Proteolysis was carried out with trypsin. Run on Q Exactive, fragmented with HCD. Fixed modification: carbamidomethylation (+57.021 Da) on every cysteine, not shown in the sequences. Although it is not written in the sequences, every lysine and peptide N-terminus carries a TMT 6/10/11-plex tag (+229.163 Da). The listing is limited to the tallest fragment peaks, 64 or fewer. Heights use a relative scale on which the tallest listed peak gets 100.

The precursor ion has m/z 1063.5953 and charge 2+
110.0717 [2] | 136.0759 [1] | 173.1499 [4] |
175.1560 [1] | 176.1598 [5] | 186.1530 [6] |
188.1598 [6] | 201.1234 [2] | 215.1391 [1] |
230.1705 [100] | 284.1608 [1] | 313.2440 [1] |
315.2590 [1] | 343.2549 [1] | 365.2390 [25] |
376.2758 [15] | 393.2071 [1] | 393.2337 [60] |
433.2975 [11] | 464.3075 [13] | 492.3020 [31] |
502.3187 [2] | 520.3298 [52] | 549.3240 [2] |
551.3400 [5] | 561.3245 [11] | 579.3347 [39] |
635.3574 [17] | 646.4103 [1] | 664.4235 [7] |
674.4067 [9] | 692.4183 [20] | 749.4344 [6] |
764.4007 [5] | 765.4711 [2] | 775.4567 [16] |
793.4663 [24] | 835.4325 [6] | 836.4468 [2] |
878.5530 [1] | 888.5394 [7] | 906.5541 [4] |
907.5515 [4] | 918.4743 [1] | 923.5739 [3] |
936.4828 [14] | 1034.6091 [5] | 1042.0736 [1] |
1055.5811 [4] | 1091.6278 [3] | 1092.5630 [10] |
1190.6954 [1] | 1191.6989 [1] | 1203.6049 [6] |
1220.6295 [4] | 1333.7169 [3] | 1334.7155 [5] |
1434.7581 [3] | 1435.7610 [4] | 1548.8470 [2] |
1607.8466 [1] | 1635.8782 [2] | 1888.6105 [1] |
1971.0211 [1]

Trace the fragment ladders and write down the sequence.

The precursor appears at m/z 1063.5953 with charge 2+; its neutral mass is 2125.176 Da.

y ladder, read from the C-terminal end, beginning with water plus a proton (19.018):
y1 376.2758: +357.2580 = K(+229.16)
y2 433.2975: +57.0217 = G
y3 520.3298: +87.0323 = S
y4 635.3574: +115.0276 = D
y5 764.4007: +129.0433 = E
y6 835.4325: +71.0318 = A
y7 936.4828: +101.0503 = T
y? 1220.6295: +284.1467 = a gap that fits F + H, or Q + R (order open)
y? 1333.7169: +113.0874 = L/I
y? 1434.7581: +101.0412 = T
Delta (MH+ - last y): 691.43 = a gap (residues unknown)

b ions, from the N-terminus, starting at a proton (1.007):
b1 393.2337: +392.2264 = Y with the terminal +229.16
b2 492.3020: +99.0683 = V
b3 579.3347: +87.0327 = S
b4 692.4183: +113.0836 = L/I
b5 793.4663: +101.0480 = T
b6 906.5541: +113.0878 = L/I
b7 1034.6091: +128.0550 = Q
b8 1091.6278: +57.0187 = G
b9 1190.6954: +99.0676 = V

Record: peptide YVSLTIQGVTAEDSGK, matched; mass 2125.167 Da, calculated. The ladders do not distinguish L from I.

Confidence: 0.99
Fragment ions: {"376.2758": "y1", "433.2975": "y2", "520.3298": "y3", "635.3574": "y4", "764.4007": "y5", "835.4325": "y6", "936.4828": "y7", "1220.6295": "y10", "1333.7169": "y11", "1434.7581": "y12", "393.2337": "b1", "492.3020": "b2", "579.3347": "b3", "692.4183": "b4", "793.4663": "b5", "906.5541": "b6", "1034.6091": "b7", "1091.6278": "b8", "1190.6954": "b9", "502.3187": "y3-H2O", "918.4743": "y7-H2O", "1203.6049": "y10-NH3", "561.3245": "b3-H2O", "674.4067": "b4-H2O", "775.4567": "b5-H2O", "888.5394": "b6-H2O", "365.2390": "a1", "464.3075": "a2", "551.3400": "a3", "664.4235": "a4", "765.4711": "a5", "878.5530": "a6", "201.1234": "int(SL)", "215.1391": "int(LT)", "136.0759": "imm Y", "230.1705": "intact tag", "907.5515": "b6 isotope", "1191.6989": "b9 isotope", "1435.7610": "y12 isotope"}